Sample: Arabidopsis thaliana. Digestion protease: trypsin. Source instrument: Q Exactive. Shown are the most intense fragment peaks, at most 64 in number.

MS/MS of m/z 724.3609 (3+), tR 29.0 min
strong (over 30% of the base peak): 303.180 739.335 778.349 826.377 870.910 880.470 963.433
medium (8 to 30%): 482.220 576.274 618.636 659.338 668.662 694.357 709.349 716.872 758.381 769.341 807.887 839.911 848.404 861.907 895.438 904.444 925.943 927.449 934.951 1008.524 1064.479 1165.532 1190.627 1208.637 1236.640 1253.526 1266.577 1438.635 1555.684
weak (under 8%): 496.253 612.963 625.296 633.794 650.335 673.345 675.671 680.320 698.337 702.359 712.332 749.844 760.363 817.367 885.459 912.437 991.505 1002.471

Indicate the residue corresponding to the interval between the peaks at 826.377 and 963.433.
The match is histidine (H): gap 137.056, residue mass 137.059.

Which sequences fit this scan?
- FGIIK[Carbamidomethyl]GTMTTTHSYTGDQR, probability 90%

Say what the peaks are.
y_2 303.180; y_5 576.274; y_6 739.335; y_7 826.377; y_8 963.433; y_8(2+) 482.220; y_9 1064.479; y_10 1165.532; y_11 1266.577; y_11(2+) 633.794; y_13(2+) 749.844; y_14 1555.684; y_14(2+) 778.349; y_15(2+) 870.910; y_16(2+) 927.449; y_16(3+) 618.636; b_11 1208.637; b_12(2+) 673.345; b_13(2+) 716.872; b_17(2+) 934.951; y_14-H2O(2+) 769.341; y_15-H2O(2+) 861.907; b_11-H2O 1190.627; b_15-H2O(2+) 839.911; b_17-H2O(2+) 925.943